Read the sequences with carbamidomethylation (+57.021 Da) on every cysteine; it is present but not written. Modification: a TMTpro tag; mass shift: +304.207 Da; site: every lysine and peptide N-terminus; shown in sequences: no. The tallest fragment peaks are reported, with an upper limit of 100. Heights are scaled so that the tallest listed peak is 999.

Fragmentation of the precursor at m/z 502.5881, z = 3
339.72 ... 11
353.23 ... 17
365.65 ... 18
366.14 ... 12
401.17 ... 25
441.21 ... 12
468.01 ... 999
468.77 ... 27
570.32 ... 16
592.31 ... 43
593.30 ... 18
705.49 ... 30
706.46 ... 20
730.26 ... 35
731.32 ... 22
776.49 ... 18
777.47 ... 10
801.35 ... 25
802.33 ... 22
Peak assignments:
570.32,y4
730.26,y5
801.35,y6
401.17,y6^2
592.31,b2
705.49,b3
776.49,b4
593.30,b2 M+1
731.32,y5 M+1
777.47,b4 M+1
Proposed peptides:
* TWLACEEHR, probability 0.90
Formula: C59[13C]7H101N17[15N]2O19S | Theoretical neutral mass: 1504.7417 Da | Precursor error: +0.5 ppm | Intensity explained: 17% | Cleavages seen: 4 of 8 | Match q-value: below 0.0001 | Measured neutral mass: 1504.742 Da

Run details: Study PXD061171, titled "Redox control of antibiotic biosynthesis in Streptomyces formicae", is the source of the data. Sample from Streptomyces formicae. Experimental condition: material: whole-cell biomass; medium: SFM agar; time: 5 days growth. Proteolysis: trypsin. Spectra were acquired by CID fragmentation; the instrument was Orbitrap Eclipse. Fragments were measured at unit resolution, so match them within 0.5 m/z.